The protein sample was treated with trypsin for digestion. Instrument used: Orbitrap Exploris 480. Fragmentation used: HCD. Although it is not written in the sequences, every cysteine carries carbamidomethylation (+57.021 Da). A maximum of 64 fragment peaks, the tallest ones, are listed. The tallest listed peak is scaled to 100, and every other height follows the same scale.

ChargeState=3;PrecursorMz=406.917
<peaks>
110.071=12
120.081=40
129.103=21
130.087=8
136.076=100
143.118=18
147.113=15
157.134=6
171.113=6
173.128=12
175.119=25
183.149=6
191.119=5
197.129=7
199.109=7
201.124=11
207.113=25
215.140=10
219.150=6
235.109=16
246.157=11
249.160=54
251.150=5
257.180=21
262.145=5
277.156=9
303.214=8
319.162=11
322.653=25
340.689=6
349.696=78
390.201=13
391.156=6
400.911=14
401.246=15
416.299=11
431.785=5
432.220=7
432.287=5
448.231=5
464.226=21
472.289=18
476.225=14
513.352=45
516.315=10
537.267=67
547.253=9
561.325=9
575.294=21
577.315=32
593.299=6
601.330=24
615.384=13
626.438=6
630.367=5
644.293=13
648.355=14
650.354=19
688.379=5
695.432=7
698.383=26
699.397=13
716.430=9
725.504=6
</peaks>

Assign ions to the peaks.
110.071 (imm(H)); 175.119 (y1); 215.140 (a2); 257.180 (y4++); 303.214 (y2); 400.911 (p-H2O+++); 401.246 (p-H2O+++ 13C); 416.299 (y3); 431.785 (y7++); 432.287 (y7++ 13C); 476.225 (b4-H2O); 513.352 (y4); 575.294 (b5-H2O); 593.299 (b5); 626.438 (y5); 688.379 (b6-H2O); 725.504 (y6)

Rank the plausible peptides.
ELNHVLPLKR
Probability: 99%

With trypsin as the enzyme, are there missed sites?
Missed cleavages: 1; C-terminal to K9.

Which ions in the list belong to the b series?
b5.